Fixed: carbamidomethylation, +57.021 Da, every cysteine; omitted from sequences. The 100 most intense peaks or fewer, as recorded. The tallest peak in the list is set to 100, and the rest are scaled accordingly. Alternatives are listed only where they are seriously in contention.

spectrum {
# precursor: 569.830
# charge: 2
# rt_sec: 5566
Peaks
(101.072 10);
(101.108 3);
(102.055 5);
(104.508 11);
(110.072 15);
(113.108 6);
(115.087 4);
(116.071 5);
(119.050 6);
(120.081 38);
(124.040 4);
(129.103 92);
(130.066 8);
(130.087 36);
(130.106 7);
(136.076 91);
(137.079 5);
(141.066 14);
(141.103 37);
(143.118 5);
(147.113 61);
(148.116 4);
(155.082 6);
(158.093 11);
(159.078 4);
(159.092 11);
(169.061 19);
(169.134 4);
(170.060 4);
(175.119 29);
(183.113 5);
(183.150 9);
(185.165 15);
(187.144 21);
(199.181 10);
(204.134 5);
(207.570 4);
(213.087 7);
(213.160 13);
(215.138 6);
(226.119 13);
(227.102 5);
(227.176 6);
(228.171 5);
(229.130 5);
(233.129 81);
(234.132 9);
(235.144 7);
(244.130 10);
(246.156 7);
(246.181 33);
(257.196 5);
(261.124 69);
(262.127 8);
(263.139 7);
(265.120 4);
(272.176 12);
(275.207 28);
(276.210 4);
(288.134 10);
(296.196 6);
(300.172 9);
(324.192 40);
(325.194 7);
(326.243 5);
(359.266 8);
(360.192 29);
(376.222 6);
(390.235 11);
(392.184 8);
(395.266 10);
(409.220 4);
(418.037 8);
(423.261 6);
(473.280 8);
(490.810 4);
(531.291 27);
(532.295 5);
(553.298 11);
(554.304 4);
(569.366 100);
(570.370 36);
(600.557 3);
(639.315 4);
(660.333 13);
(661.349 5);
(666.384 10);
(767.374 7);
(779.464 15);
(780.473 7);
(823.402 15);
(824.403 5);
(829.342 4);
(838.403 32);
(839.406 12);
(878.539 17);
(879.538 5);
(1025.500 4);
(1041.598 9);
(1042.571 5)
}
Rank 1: PYVLIYDKK (99%)
Mods: none | Formula: C56H87N11O14 | Theoretical neutral mass: 1137.6434 Da | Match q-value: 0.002 | Precursor neutral mass: 1137.645 Da | Residues whose order the peaks leave open: none
Assigned peaks:
  147.113 y1 +K
  275.207 y2 +K
  390.235 y3 +D
  553.298 y4 +Y
  666.384 y5 +I
  779.464 y6 +L
  878.539 y7 +V
  1041.598 y8 +Y
  261.124 b2 +PY
  360.192 b3 +V
  473.280 b4 +L
  129.103 y1-H2O
  130.087 y1-NH3
  257.196 y2-H2O
  233.129 a2
  326.243 internal VLI
  376.222 internal YVL
  392.184 internal IYD
  101.108 imm(K)
  136.076 imm(Y)
  130.106 y1-H2O isotope
  137.079 imm(Y) isotope
  148.116 y1 isotope
  234.132 a2 isotope
  262.127 b2 isotope
  276.210 y2 isotope
  554.304 y4 isotope
  780.473 y6 isotope
  879.538 y7 isotope

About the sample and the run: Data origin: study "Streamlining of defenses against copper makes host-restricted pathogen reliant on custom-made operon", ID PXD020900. The origin of the sample is Bordetella bronchiseptica. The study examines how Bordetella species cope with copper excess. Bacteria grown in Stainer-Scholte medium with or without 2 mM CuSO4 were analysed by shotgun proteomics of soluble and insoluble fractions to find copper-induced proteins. Cleaved with trypsin. The data come from Q Exactive.